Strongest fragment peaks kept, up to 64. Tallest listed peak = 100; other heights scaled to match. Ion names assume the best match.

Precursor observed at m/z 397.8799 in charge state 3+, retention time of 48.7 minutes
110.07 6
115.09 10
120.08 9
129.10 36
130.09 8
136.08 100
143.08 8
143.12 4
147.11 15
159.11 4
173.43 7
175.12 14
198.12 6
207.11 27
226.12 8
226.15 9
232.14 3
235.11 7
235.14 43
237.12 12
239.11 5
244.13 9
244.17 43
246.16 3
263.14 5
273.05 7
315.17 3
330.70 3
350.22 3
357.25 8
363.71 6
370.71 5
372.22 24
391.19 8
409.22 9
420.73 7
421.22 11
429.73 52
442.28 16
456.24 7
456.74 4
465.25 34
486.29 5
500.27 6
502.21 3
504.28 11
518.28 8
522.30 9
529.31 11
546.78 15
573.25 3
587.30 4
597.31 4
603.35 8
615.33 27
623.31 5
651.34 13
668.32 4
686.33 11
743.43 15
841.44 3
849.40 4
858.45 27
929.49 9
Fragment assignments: 147.11 [y1 +K]; 244.17 [y2 +P]; 357.25 [y3 +L]; 486.29 [y4 +E]; 743.43 [y6 +KE]; 372.22 [y6^2]; 858.45 [y7 +N(+0.98)]; 429.73 [y7^2]; 929.49 [y8 +A]; 465.25 [y8^2]; 546.78 [y9^2 +Y]; 263.14 [b2 +VY]; 129.10 [y1-H2O]; 130.09 [y1-NH3]; 226.15 [y2-H2O]; 363.71 [y6-NH3^2]; 420.73 [y7-H2O^2]; 456.24 [y8-H2O^2]; 456.74 [y8-NH3^2]; 235.14 [a2]; 207.11 [internal-YA-CO]; 235.11 [internal-YA]; 244.13 [internal-N(+0.98)K]; 315.17 [internal-AN(+0.98)K]; 500.27 [internal-KEEL]; 502.21 [internal-N(+0.98)KEE]; 136.08 [imm. Y]
Proposed sequence: VYAN(+0.98)KEELPK
Est. probability: 0.99
Mods: deamidation on N4
Molecular formula: C54H86N12O18
Monoisotopic mass: 1190.6183 Da
Bonds covered: 8 of 9
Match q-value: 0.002
Measured neutral mass: 1190.618 Da

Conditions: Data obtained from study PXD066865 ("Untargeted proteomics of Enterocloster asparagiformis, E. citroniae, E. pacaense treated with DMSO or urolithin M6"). Sample conditions: material: cell lysate; treatment: vehicle (DMSO); time: 4 h. Enzymatic digestion was performed using trypsin. Instrument = Orbitrap Fusion.